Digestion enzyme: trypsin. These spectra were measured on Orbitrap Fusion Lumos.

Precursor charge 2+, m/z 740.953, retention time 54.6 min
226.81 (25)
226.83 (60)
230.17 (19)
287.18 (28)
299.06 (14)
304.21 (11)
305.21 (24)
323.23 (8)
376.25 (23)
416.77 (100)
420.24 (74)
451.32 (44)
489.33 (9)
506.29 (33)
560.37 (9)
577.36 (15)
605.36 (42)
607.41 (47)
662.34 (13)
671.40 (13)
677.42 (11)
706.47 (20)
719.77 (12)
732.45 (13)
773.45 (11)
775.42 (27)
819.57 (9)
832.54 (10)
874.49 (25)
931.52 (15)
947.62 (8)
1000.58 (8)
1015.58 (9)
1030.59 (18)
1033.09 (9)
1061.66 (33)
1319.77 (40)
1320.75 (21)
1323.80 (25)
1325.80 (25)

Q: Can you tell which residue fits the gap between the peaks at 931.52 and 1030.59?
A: The peaks are 99.07 apart, matching valine (V) with residue mass 99.07.

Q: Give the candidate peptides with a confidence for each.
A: [+304.2071]-N[+0.9840]NQLVGVK[+304.2071] [firm, 99%]

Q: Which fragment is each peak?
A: tag ion at 305.21, b1 at 420.24, y1 at 451.32, a2 at 506.29, y3 at 607.41, b3 at 662.34, y4 at 706.47, precursor-NH3++ at 732.45, b4 at 775.42, y5 at 819.57, b5 at 874.49, b6 at 931.52, y6 at 947.62, b7 at 1030.59, y7 at 1061.66

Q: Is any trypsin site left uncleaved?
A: No.

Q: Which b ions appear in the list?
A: b1, b3, b4, b5, b6 and b7.